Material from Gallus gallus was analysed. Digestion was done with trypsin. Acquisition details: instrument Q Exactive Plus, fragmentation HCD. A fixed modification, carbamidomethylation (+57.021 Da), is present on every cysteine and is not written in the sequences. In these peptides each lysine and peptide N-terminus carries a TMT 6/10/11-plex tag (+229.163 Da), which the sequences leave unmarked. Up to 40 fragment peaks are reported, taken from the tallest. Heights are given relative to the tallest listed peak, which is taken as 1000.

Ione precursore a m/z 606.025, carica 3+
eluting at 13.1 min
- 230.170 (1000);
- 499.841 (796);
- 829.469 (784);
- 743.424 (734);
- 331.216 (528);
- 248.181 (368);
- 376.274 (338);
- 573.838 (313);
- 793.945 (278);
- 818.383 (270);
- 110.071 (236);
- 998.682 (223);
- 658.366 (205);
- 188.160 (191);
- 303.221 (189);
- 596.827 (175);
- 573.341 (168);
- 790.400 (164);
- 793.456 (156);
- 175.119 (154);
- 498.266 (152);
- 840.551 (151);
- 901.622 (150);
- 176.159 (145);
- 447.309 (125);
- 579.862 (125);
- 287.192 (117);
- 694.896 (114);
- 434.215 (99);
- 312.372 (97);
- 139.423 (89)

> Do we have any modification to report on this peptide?
No, none.

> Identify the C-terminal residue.
Lysine, i.e. K.

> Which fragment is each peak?
y1 +K (376.27), y2 +A (447.31), y4 +PK (901.62), y5 +P (998.68), y5++ (499.84), y6++ +C (579.86), y8++ +TE (694.90), y9++ +P (743.42), b1 +T (331.22), b4 +PTE (658.37), b5 +C (818.38), a1 (303.22), intact tag (230.17)

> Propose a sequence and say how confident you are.
TPTECPPKAK
Chance of being right: 99%
Alternatives: none

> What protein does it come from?
Snake toxin/toxin-like domain-containing protein (LOC101747868, A0A1L1RJC1), residues 37 to 46.

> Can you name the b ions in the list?
b1, b4 and b5.

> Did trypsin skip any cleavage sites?
The count is 1, after K8.

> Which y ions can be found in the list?
y1, y2, y4, y5, y6, y8 and y9.